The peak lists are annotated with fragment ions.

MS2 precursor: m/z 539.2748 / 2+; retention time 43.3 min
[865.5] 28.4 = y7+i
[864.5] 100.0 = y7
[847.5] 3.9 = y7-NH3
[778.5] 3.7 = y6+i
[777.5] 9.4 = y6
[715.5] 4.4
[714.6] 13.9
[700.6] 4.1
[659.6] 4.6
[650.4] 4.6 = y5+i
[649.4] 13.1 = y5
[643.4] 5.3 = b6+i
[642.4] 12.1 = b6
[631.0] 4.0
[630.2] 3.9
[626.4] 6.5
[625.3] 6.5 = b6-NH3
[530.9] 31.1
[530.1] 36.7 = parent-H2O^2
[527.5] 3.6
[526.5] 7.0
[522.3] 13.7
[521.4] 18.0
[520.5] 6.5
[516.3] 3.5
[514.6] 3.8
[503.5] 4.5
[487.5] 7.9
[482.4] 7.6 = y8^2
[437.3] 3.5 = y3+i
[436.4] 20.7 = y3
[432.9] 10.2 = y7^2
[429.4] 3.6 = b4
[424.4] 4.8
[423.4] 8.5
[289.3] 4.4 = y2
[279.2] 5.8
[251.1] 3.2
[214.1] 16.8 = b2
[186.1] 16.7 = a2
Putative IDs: {"NVSQNVFNR": "99%"}
PTMs: none | Chemical formula: C45H72N16O15 | Calculated mass: 1076.5363 Da | Error: -1.2 ppm | Share of listed intensity explained: 65% | Cleavages seen: 6 of 8 | Measured neutral mass: 1076.535 Da | Order not shown by the fragments: N5-V6, N8-R9

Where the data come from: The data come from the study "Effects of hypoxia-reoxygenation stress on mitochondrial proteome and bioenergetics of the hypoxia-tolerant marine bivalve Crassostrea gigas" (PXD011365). Taxonomy: Magallana gigas. Sample conditions: material: gill mitochondria; extract: phosphoprotein-enriched mitochondrial proteins. The digestion used trypsin. Ion dissociation was performed by CID. Fragment m/z values are accurate only to about 0.5.